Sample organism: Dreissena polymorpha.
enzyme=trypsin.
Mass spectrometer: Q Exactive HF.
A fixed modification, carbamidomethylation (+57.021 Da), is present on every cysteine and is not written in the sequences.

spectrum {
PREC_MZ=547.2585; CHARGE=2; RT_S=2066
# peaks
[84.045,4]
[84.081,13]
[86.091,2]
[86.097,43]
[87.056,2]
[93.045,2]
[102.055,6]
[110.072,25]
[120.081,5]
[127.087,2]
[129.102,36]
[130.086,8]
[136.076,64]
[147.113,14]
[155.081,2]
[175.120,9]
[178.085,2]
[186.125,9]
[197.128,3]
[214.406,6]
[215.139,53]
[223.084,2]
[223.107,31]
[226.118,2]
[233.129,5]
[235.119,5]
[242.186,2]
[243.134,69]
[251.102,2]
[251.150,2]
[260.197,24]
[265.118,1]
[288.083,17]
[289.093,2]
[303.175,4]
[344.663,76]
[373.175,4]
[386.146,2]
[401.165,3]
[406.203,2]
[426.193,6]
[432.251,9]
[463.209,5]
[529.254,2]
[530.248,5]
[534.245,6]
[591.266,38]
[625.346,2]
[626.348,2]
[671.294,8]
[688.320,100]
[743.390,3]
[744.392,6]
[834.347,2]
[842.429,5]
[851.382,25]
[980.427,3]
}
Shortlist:
1. LEYPGACQR, very high
Formula: C46H72N14O15S
Matched intensity: 67%
Bonds covered: 8 of 8
Protein: Uncharacterized protein (DPMN_037632, A0A9D4MDX9)
Location: 38-46
Protein's organism: Dreissena polymorpha
Cleavage: one end was not made by the enzyme
Fragment matches:
175.120	y1
303.175	y2
463.209	y3
534.245	y4
591.266	y5
688.320	y6
344.663	y6^2
851.382	y7
426.193	y7^2
980.427	y8
243.134	b2
671.294	y6-NH3
834.347	y7-NH3
215.139	a2
127.087	internal PG-CO
155.081	internal PG
226.118	internal PGA
386.146	internal PGAC
84.045	immonium E-H2O
86.097	immonium L/I
102.055	immonium E
136.076	immonium Y